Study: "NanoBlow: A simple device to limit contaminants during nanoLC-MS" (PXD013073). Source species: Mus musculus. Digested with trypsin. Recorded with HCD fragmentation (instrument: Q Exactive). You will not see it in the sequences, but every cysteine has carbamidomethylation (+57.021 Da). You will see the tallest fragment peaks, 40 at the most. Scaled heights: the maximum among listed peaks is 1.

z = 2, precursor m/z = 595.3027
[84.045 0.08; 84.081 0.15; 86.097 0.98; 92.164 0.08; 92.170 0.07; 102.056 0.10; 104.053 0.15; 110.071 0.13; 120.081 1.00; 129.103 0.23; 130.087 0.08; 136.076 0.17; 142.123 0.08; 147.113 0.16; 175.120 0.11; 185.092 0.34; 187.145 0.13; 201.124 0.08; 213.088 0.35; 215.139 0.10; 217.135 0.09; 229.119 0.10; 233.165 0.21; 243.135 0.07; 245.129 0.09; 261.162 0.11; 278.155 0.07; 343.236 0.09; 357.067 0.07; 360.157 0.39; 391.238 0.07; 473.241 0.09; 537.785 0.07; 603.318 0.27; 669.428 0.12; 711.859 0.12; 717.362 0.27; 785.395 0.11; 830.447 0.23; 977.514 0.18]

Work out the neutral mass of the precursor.
Applying (m/z − 1.00728) × 2 yields 1188.591 Da.

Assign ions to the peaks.
imm K-NH3 84.081 | imm L/I 86.097 | imm M 104.053 | imm F 120.081 | y1-H2O 129.103 | y1-NH3 130.087 | y1 147.113 | a2 185.092 | internal DL-CO 201.124 | b2 213.088 | internal PF-CO 217.135 | internal DL 229.119 | internal FL-CO 233.165 | internal PF 245.129 | internal FL 261.162 | y2 278.155 | b3 360.157 | y3 391.238 | b4 473.241 | y9++ 537.785 | y5 603.318 | y6 717.362 | y7 830.447 | y8 977.514

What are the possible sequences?
DPFLNPDLMK, 0.99

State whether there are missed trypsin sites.
Missed sites: 0.

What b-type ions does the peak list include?
b2, b3 and b4.

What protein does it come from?
Guanine nucleotide-binding protein G(I)/G(S)/G(O) subunit gamma-13 (Gng13, Q9JMF3), residues 45 to 54.